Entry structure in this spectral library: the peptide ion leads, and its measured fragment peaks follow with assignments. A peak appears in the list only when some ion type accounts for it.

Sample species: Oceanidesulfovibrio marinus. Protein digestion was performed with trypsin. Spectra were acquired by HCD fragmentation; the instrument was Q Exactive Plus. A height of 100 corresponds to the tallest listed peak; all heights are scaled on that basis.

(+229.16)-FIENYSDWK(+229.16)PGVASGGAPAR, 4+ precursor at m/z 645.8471
120.081	33	imm F
136.075	100	imm Y
159.091	32	imm W
175.119	32	y1
230.170	88	tag ion
254.149	18	internal PGV
343.208	18	y3
470.253	14	y11(2+)
471.266	19	y5
490.321	17	b2
528.287	25	y6
601.351	23	b3-18
615.323	56	y7
619.363	15	b3
686.355	26	y8
733.407	53	b4
799.432	16	y14(2+)
821.436	38	b9(2+)
939.500	41	y11
1098.519	12	b7
Confidence: 0.99

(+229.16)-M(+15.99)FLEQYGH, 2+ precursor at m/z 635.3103
101.071	6	imm Q
102.055	7	imm E
110.071	60	imm H
136.076	22	imm Y
156.077	100	y1
195.087	10	y2-18
213.098	52	y2
230.170	28	tag ion
376.161	12	y3
460.275	3	b2-64
487.192	4	y4-17
524.273	6	b2
573.359	7	b3-64
603.309	34	precursor-64(2+)
637.357	6	b3
702.401	13	b4-64
766.399	7	b4
830.459	17	b5-64
894.458	10	b5
993.523	8	b6-64
1050.546	15	b7-64
1114.543	5	b7
Confidence: 0.99

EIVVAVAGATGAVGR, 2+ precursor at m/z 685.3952
175.119	31	y1
215.139	54	a2
232.140	12	y2
243.133	81	b2
270.181	20	internal VVA
324.191	27	b3-18
342.201	55	b3
423.259	17	b4-18
441.270	15	b4
459.266	20	y5
494.296	13	b5-18
512.307	28	b5
560.314	17	y6
631.350	16	y7
688.372	94	y8
759.410	100	y9
858.479	55	y10
929.516	69	y11
1028.584	37	y12
Confidence: 0.99

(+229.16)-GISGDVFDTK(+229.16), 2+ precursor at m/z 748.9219
120.081	2	imm F
230.170	48	tag ion
287.191	20	b1
372.280	12	a2
376.275	20	y1
400.275	26	b2
459.311	2	a3
477.322	100	y2
487.306	9	b3
544.328	4	b4
592.349	12	y3
659.355	45	b5
739.417	13	y4
758.424	10	b6
838.487	22	y5
905.488	7	b7
953.514	2	y6
954.515	2	y6+i
1010.530	6	y7
1020.518	49	b8
1097.568	13	y8
1210.645	3	y9
Confidence: 0.99

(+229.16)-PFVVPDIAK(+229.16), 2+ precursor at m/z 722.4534
120.081	18	imm F
169.133	9	internal VP-28
197.128	6	internal VP
230.170	100	tag ion
326.171	4	internal PDI
376.275	48	y1
446.296	8	a2
447.312	13	y2
474.291	26	b2
545.364	12	a3
560.396	45	y3
573.359	65	b3
644.436	7	a4
672.427	71	b4
675.422	3	y4
772.475	99	y5
871.545	26	y6
884.509	19	b6
970.612	9	y7
997.593	4	b7
1068.631	5	b8
1117.685	5	y8
Confidence: 0.99